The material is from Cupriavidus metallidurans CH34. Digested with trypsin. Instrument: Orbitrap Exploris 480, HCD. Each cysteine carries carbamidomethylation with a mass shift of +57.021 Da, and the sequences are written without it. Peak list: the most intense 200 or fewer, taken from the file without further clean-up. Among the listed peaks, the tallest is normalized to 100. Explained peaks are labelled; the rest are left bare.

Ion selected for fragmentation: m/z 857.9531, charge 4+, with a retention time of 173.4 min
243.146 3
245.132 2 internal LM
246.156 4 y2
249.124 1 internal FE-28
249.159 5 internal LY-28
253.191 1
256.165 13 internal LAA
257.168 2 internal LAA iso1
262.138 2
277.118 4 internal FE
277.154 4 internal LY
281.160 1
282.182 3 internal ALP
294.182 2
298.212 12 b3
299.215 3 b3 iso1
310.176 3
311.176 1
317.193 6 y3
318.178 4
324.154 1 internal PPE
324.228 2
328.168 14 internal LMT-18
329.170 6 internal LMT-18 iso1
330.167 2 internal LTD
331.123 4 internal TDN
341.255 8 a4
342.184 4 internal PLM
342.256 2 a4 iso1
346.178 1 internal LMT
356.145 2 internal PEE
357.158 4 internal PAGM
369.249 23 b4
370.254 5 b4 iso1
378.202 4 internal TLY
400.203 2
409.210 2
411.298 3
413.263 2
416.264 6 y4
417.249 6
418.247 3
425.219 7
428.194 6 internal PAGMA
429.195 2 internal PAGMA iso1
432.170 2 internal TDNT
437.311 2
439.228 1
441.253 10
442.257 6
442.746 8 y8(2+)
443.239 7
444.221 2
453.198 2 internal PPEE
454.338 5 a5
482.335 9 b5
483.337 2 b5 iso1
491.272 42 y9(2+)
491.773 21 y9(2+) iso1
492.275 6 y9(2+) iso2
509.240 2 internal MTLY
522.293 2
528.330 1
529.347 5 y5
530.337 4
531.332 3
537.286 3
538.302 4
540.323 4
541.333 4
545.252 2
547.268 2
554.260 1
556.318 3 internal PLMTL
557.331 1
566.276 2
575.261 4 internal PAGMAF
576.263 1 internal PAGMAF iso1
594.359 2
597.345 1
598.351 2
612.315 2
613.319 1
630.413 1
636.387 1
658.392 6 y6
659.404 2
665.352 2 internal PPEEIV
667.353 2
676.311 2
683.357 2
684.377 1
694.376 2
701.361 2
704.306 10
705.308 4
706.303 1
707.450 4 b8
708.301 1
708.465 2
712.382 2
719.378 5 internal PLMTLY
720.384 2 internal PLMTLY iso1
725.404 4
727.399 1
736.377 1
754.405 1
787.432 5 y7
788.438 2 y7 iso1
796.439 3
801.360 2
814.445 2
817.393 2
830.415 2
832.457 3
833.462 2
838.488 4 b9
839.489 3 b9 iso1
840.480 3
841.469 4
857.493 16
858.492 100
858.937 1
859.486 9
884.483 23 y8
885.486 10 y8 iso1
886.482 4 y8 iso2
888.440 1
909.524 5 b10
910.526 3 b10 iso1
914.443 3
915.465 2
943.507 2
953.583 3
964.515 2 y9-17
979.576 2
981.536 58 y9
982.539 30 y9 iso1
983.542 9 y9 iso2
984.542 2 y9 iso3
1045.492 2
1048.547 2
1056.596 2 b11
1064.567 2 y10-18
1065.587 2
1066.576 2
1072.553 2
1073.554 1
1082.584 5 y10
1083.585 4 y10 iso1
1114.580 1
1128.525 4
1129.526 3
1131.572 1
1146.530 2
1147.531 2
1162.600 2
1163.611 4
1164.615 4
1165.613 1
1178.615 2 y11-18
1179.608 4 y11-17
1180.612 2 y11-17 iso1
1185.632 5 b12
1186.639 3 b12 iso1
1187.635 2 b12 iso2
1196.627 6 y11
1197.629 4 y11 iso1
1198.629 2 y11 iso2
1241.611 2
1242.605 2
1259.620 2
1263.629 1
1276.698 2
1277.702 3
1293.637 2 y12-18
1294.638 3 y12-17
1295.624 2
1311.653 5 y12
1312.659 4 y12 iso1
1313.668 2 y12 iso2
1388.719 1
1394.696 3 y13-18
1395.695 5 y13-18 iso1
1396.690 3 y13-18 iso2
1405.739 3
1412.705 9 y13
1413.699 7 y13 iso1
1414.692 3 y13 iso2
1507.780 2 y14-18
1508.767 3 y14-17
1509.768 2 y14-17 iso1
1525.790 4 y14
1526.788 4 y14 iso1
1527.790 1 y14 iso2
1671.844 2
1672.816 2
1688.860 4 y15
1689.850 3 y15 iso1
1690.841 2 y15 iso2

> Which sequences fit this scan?
ILAALPAGMAFEPLMTLYLTDNTPPEEIVAAR (99%)

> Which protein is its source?
Dihydroorotase (pyrC, Q1LRD4), residues 60 to 91.

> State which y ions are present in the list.
y2, y3, y4, y5, y6, y7, y8, y9, y10, y11, y12, y13, y14 and y15.

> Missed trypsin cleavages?
Count: 0.

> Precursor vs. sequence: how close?
The expected m/z is 857.9516, making the error +1.8 ppm.